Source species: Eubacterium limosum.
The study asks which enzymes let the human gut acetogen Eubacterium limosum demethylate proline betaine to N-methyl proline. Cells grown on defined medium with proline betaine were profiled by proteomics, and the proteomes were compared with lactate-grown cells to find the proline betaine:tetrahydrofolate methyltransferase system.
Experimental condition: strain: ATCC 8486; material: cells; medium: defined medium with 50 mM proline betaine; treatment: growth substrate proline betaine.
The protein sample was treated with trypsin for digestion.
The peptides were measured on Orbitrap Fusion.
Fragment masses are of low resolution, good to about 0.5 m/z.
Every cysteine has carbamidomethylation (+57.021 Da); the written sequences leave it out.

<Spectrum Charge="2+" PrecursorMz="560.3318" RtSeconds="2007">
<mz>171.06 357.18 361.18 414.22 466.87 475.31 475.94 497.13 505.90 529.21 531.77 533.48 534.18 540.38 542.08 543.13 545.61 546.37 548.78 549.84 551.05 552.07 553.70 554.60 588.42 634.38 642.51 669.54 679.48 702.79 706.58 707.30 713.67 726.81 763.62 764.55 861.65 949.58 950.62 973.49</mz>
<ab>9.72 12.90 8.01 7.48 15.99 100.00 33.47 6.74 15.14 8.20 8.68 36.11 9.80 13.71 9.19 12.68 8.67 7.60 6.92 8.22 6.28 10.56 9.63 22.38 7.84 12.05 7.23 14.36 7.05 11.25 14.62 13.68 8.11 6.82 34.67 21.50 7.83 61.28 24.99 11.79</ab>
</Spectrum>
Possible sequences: {"VAWGGYLLIK": "firm"}
Elemental formula: C56H86N12O12; Matched intensity: 48%
Peak annotations: y6 = 706.58, y7 = 763.62, y8 = 949.58, y8++ = 475.31, b2 = 171.06, b3 = 357.18, b4 = 414.22, b6 = 634.38, b9 = 973.49, y7 iso1 = 764.55, y8 iso1 = 950.62